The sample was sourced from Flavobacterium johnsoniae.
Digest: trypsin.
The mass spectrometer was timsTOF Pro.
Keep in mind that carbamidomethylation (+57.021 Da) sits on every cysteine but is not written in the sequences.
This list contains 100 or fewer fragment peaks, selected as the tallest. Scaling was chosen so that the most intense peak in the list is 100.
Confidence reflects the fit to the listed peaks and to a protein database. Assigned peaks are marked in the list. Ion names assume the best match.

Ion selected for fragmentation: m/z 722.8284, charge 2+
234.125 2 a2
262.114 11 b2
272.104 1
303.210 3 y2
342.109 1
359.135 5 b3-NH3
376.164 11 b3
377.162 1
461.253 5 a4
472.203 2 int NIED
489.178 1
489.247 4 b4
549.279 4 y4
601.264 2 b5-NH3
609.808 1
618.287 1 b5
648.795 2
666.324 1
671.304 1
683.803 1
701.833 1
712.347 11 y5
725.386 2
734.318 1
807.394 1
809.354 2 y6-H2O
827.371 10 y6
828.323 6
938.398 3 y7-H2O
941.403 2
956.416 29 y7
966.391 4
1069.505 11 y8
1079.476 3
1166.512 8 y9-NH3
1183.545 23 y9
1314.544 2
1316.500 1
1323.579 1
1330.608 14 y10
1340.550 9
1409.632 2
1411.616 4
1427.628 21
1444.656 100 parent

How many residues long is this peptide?
Peptide length = 11 residues.

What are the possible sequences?
NFNIEDYMDRK [99%]

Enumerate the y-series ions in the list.
y2, y4, y5, y6, y7, y8, y9 and y10.